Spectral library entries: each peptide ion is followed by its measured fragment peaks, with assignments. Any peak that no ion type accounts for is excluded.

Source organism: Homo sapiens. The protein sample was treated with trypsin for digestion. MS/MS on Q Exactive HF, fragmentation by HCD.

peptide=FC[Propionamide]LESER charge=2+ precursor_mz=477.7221
84.045	9	immonium E-H2O
86.097	74	immonium L/I
102.055	8	immonium E
120.081	100	immonium F
175.119	33	y1
294.127	29	a2
322.121	11	b2
391.197	16	y3
520.236	31	y4
633.320	76	y5
807.368	26	y6
Confidence: fairly high, 95%

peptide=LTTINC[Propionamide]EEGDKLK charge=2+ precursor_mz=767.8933
129.102	34	y1-H2O
130.086	12	y1-NH3
147.113	23	y1
185.092	5	TT-H2O internal
187.144	42	a2
197.129	17	b2-H2O
203.103	4	TT internal
215.139	27	b2
228.134	6	IN internal
260.197	13	y2
289.098	5	NC[Propionamide] internal
298.176	63	b3-H2O
316.187	11	b3
329.184	6	TIN internal
388.293	14	y3
411.260	7	b4-H2O
553.763	16	y9 2+
560.342	15	y5
610.308	19	y10 2+
651.823	11	y11-H2O 2+
652.312	10	y11-NH3 2+
660.826	37	y11 2+
689.389	12	y6
711.350	24	y12 2+
759.372	18	precursor-NH3 2+
800.419	5	y7-H2O
818.428	18	y7
992.473	41	y8
1088.517	6	y9-H2O
1089.495	20	y9-NH3
1106.515	100	y9
1219.596	26	y10
1303.629	4	y11-NH3
1320.647	27	y11
Confidence: high, 99%

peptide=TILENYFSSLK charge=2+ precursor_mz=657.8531
102.055	11	immonium E
120.081	73	immonium F
129.102	23	y1-H2O
130.087	7	y1-NH3
136.076	13	immonium Y
147.113	10	y1
187.144	100	a2
197.129	7	b2-H2O
215.139	41	b2
434.262	11	y4
581.330	10	y5
744.394	7	y6
858.436	20	y7
987.479	19	y8
1100.561	45	y9
Confidence: high, 99%

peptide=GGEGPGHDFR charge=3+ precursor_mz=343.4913
84.045	62	immonium E-H2O
87.056	83	a2
88.040	13	immonium D
102.055	76	immonium E
110.072	54	immonium H
112.087	14	immonium R-NH3
115.051	67	b2
120.082	31	immonium F
175.119	65	y1
287.640	31	y4 2+
316.151	31	y5 2+
322.188	100	y2
364.678	62	y6 2+
393.189	96	y7 2+
437.215	33	y3
448.706	42	y8-H2O 2+
631.294	48	y5
Confidence: high, 99%